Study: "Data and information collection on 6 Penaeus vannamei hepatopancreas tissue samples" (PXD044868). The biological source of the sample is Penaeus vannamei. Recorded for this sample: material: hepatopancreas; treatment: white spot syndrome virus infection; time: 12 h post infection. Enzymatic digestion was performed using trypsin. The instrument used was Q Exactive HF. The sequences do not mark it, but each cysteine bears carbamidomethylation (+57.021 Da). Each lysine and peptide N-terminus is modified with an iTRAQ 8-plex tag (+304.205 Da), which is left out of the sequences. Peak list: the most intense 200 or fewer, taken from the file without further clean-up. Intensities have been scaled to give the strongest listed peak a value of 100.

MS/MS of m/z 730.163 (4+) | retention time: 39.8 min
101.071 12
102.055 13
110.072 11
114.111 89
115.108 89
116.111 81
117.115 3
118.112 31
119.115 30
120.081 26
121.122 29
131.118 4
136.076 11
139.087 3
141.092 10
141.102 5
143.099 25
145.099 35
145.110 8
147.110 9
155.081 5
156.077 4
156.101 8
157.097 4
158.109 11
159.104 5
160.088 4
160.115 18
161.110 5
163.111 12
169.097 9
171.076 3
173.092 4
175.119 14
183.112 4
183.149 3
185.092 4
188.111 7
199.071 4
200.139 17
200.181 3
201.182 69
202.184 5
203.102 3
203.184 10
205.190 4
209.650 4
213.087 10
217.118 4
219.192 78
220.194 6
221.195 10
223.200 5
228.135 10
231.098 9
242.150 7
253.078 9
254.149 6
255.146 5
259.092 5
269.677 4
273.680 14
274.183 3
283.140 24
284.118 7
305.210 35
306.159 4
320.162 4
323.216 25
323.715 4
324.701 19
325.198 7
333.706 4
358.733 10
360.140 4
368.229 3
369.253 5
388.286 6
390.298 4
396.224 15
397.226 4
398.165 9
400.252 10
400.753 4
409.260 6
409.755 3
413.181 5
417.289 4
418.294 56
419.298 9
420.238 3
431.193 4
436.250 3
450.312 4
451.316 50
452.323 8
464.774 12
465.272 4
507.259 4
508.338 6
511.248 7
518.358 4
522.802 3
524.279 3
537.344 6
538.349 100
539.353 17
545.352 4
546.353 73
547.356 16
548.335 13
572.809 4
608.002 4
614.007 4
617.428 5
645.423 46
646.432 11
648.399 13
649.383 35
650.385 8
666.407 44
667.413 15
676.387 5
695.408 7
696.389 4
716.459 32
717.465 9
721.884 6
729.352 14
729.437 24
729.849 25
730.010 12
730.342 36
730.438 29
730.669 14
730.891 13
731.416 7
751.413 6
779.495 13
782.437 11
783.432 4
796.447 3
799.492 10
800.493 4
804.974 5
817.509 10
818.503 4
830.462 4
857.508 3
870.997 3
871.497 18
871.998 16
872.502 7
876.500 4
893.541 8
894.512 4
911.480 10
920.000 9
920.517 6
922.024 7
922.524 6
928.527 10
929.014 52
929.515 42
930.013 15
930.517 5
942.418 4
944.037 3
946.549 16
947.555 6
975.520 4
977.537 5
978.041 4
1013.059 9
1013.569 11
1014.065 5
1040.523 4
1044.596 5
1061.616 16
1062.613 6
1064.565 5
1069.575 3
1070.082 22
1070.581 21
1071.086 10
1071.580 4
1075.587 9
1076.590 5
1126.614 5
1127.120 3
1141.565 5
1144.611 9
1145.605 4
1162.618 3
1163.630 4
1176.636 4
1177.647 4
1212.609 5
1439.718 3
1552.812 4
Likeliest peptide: LQVATEESFKDPANIQSK
How sure: high, 99%
Elemental formula: C108[13C]21H213N32[15N]3O40
Bond coverage: 17 of 17
Organism: Penaeus vannamei
Order not fixed by the main ion series: none
Assigned peaks:
- y1, 451.316
- y2, 538.349
- y2++, 269.677
- y3, 666.407
- y3++, 333.706
- y4, 779.495
- y5, 893.541
- y7, 1061.616
- y8, 1176.636
- y9++, 804.974
- y11++, 922.024
- b1, 418.294
- b2, 546.353
- b3, 645.423
- b4, 716.459
- b5, 817.509
- b6, 946.549
- b7, 1075.587
- b8, 1162.618
- b10++, 871.497
- b11++, 929.014
- b12++, 977.537
- b13++, 1013.059
- b14++, 1070.082
- b15++, 1126.614
- y3-H2O, 648.399
- y3-NH3, 649.383
- y3-H2O++, 324.701
- y3-NH3++, 325.198
- y5-NH3, 876.500
- y7-NH3, 1044.596
- y7-NH3++, 522.802
- b5-H2O, 799.492
- b6-H2O, 928.527
- b8-H2O, 1144.611
- b11-H2O++, 920.000
- a1, 390.298
- a2, 518.358
- a3, 617.428
- PA-CO internal, 141.102
- AT-H2O internal, 155.081
- PA internal, 169.097
- AT internal, 173.092
- DP-CO internal, 185.092
- QV-CO internal, 200.139
- TE-CO internal, 203.102
- DP internal, 213.087
- QV internal, 228.135
- TE internal, 231.098
- IQ internal, 242.150
- EE internal, 259.092
- PAN internal, 283.140
- TEE internal, 360.140
- PANI internal, 396.224
- DPAN internal, 398.165
- PANIQ internal, 524.279
- KD internal, 548.335
- SFKD internal, 782.437
- ESFK internal, 796.447
- immonium Q, 101.071
- immonium E, 102.055
- whole tag, 305.210
- tag reporter, 114.111
- tag reporter, 115.108
- tag reporter, 116.111
- tag reporter, 117.115
- tag reporter, 118.112
- tag reporter, 119.115
- tag reporter, 121.122
- PANI internal isotope, 397.226
- b1 isotope, 419.298
- y1 isotope, 452.323
- y2 isotope, 539.353
- b2 isotope, 547.356
- b3 isotope, 646.432
- y3-NH3 isotope, 650.385
- y3 isotope, 667.413
- b4 isotope, 717.465
- b5-H2O isotope, 800.493
- b10++ isotope, 871.998
- b10++ 2nd isotope, 872.502
- y11++ isotope, 922.524
- b11++ isotope, 929.515
- b11++ 2nd isotope, 930.013
- b11++ 3rd isotope, 930.517
- b6 isotope, 947.555
- b12++ isotope, 978.041
- b13++ isotope, 1013.569
- b13++ 2nd isotope, 1014.065
- y7 isotope, 1062.613
- b14++ isotope, 1070.581
- b14++ 2nd isotope, 1071.086
- b14++ 3rd isotope, 1071.580
- b7 isotope, 1076.590
- b15++ isotope, 1127.120
- b8-H2O isotope, 1145.605
- b8 isotope, 1163.630
- y8 isotope, 1177.647